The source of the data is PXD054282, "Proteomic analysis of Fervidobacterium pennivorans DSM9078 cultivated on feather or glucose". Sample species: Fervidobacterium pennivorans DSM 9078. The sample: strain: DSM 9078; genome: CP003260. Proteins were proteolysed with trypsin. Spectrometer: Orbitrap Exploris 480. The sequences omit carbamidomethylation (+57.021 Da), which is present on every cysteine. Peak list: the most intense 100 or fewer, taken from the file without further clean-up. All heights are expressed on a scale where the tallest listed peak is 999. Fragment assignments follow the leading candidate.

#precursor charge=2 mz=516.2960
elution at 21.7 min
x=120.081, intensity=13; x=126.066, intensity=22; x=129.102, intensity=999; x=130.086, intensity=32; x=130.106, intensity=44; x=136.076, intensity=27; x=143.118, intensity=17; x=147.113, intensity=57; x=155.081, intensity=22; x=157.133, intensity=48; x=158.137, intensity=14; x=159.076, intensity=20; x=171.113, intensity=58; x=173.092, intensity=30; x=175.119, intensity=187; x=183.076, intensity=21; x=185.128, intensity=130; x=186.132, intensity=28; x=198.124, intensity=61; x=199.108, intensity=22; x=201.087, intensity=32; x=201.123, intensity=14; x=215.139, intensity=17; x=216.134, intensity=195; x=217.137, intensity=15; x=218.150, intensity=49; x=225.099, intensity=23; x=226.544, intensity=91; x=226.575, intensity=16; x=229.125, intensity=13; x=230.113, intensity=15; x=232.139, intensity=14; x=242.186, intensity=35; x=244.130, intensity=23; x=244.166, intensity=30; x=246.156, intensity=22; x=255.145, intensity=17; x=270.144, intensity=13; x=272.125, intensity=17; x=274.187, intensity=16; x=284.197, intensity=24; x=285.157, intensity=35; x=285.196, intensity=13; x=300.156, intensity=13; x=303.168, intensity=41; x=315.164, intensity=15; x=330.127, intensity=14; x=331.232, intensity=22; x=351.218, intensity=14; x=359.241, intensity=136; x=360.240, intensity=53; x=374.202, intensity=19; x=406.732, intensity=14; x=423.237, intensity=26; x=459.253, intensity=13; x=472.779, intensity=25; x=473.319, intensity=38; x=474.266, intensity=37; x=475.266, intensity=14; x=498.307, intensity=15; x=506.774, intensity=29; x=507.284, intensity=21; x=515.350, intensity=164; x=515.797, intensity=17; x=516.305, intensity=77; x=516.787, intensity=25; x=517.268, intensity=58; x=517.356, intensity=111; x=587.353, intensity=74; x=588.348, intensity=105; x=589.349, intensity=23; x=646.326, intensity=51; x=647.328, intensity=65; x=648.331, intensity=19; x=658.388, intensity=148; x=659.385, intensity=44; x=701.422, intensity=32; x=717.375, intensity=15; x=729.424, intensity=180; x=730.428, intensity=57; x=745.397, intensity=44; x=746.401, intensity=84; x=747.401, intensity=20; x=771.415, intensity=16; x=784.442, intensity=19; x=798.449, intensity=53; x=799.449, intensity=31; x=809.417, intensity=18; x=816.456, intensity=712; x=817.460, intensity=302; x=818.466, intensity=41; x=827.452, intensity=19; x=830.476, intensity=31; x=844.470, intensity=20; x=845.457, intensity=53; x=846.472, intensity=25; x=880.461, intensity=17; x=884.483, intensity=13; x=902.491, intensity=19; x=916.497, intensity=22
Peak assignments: 175.119 is y1 +R, 246.156 is y2 +A, 359.241 is y3 +L, 474.266 is y4 +D, 587.353 is y5 +I, 658.388 is y6 +A, 729.424 is y7 +A, 816.456 is y8 +S, 472.779 is y9^2 +K, 216.134 is b2 +SK, 303.168 is b3 +S, 374.202 is b4 +A, 798.449 is y8-H2O, 198.124 is b2-H2O, 199.108 is b2-NH3, 285.157 is b3-H2O, 230.113 is internal SAA, 300.156 is internal AID, 217.137 is b2 M+1, 475.266 is y4 M+1, 730.428 is y7 M+1, 799.449 is y8-H2O M+1, 817.460 is y8 M+1, 818.466 is y8 M+2
Possible sequences: {"SKSAAIDLAR": 0.99}
Elemental formula: C43H78N14O15
Calculated monoisotopic mass: 1030.5771 Da
Error: +0.3 ppm
Explained intensity: 41%
Backbone bonds with an ion: 9 of 9
Source protein: Translation initiation factor IF-3 (infC, H9UA51)
Position in protein: 13-22
Organism: Fervidobacterium pennivorans
Peptide ends: one end was not made by the enzyme
Stretches of unproven order: none